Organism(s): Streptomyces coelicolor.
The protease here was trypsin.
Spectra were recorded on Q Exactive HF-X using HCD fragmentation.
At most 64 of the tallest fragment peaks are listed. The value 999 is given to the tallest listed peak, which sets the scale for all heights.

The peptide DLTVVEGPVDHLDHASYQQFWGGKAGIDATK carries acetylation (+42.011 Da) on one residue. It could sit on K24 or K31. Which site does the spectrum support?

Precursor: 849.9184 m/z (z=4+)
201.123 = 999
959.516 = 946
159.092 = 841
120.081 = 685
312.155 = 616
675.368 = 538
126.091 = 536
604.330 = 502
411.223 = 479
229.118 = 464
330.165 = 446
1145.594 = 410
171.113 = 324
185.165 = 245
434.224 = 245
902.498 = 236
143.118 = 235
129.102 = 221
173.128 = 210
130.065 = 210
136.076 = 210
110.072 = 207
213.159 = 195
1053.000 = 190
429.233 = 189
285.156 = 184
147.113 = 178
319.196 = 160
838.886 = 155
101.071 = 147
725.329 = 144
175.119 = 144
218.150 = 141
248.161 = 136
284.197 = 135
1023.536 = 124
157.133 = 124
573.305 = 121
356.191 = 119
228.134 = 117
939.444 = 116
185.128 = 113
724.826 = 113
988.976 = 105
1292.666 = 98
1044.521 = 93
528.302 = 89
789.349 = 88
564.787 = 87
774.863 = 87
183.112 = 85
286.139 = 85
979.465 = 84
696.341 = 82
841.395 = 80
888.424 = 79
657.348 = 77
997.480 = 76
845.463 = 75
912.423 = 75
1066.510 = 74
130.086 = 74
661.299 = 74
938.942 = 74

Take y4+ at 434.224, y6+ at 604.330 and y7+ at 675.368: this evidence fits K24 and not K31. The modified residue is K24: DLTVVEGPVDHLDHASYQQFWGGK(+42.01)AGIDATK.

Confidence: firm, 99%
Assignments:
- a2+, 201.123
- y10+, 959.516
- Imm-W, 159.092
- Imm-F, 120.081
- b3-H2O+, 312.155
- y7+, 675.368
- Imm-K(ac)-NH3, 126.091
- y6+, 604.330
- b4-H2O+, 411.223
- b2+, 229.118
- b3+, 330.165
- y11+, 1145.594
- int. GI, 171.113
- y4+, 434.224
- y9+, 902.498
- Imm-K(ac), 143.118
- y1-H2O+, 129.102
- Imm-Y, 136.076
- Imm-H, 110.072
- b19++, 1053.000
- b4+, 429.233
- int. GGK(+42.01), 285.156
- y1+, 147.113
- y3+, 319.196
- Imm-Q, 101.071
- y2+, 248.161
- y11++, 573.305
- int. GGK(+42.01)A, 356.191
- int. GK(+42.01), 228.134
- b18++, 988.976
- y12+, 1292.666
- b5+, 528.302
- y11-NH3++, 564.787
- int. VEG, 286.139
- b6+, 657.348
- y8+, 845.463
- y1-NH3+, 130.086